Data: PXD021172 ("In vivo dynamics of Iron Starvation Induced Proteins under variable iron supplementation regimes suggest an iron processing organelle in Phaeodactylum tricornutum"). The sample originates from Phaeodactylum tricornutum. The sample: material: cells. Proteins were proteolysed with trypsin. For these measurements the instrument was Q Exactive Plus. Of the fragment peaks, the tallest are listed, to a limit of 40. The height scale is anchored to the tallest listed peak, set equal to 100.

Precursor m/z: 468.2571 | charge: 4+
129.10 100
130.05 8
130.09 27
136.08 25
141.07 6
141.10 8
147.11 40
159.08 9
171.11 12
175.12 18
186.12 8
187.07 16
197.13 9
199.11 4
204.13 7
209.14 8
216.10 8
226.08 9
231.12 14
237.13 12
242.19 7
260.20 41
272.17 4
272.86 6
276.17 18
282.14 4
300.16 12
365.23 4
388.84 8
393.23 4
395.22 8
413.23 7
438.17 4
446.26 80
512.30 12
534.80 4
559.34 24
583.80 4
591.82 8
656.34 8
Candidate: FKHVKPTTENEIGEIK - very high
PTMs: none
Formula: C84H136N22O26
Intensity explained: 76%
Bond coverage: 9 of 15
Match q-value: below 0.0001
Source protein: Large ribosomal subunit protein uL24c (rpl24, A0T0J0)
Position in protein: 48-63
Protein's organism: Phaeodactylum tricornutum
Measured neutral mass: 1868.999 Da
Order taken from the database: F1-K2, K5-E9, G13-E14
Annotated peaks:
129.10 100 y1-H2O
130.05 8 ?
130.09 27 y1-NH3
136.08 25 ?
141.07 6 ?
141.10 8 ?
147.11 40 y1
159.08 9 int GE-CO
171.11 12 int IG
175.12 18 ?
186.12 8 ?
187.07 16 int GE
197.13 9 ?
199.11 4 int PT
204.13 7 ?
209.14 8 int HV-CO
216.10 8 ?
226.08 9 ?
231.12 14 ?
237.13 12 int HV
242.19 7 y2-H2O
260.20 41 y2
272.17 4 ?
272.86 6 ?
276.17 18 b2
282.14 4 int PTT-H2O
300.16 12 int PTT
365.23 4 int KHV
388.84 8 ?
393.23 4 ?
395.22 8 b3-H2O
413.23 7 b3
438.17 4 ?
446.26 80 y4
512.30 12 b4
534.80 4 b9++
559.34 24 y5
583.80 4 ?
591.82 8 b10++
656.34 8 b11++